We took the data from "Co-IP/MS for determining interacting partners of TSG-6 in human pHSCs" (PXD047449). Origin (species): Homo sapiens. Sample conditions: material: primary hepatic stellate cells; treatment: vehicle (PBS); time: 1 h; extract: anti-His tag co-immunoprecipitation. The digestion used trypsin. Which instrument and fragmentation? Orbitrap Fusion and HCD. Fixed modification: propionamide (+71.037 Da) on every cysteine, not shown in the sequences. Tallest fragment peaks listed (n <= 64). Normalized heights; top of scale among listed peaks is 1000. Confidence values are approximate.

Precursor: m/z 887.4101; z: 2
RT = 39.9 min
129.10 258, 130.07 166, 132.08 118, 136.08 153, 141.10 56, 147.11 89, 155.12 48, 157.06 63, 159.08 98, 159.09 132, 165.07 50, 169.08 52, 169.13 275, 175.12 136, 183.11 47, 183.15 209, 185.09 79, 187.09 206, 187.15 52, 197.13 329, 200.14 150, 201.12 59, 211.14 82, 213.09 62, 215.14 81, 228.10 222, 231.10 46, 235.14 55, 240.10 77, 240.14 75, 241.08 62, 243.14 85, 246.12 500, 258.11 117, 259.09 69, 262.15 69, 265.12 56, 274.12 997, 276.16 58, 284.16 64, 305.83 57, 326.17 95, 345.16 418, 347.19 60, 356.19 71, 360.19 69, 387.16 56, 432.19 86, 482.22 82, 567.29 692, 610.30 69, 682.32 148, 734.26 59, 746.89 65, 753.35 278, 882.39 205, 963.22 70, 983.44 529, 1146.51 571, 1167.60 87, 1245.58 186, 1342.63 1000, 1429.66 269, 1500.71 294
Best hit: SWASPVYTEADGTFSR [99%]
Modifications: none; Precursor error: +2.9 ppm; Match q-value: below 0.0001; Species: Homo sapiens; Measured neutral mass: 1772.806 Da; Residues the ladder does not order: S1-W2, G12-F14
Peak assignments:
136.08 imm. Y
159.08 internal-AS
159.09 imm. W
169.13 internal-PV-CO
175.12 y1
185.09 internal-SP
197.13 internal-PV
213.09 internal-TE-H2O
231.10 internal-TE
246.12 a2
262.15 y2
265.12 internal-YT
274.12 b2
284.16 internal-SPV
345.16 b3
360.19 internal-PVY
432.19 b4
567.29 y5
610.30 b6-H2O
682.32 y6
753.35 y7
882.39 y8
983.44 y9
1146.51 y10
1245.58 y11
1342.63 y12
1429.66 y13
1500.71 y14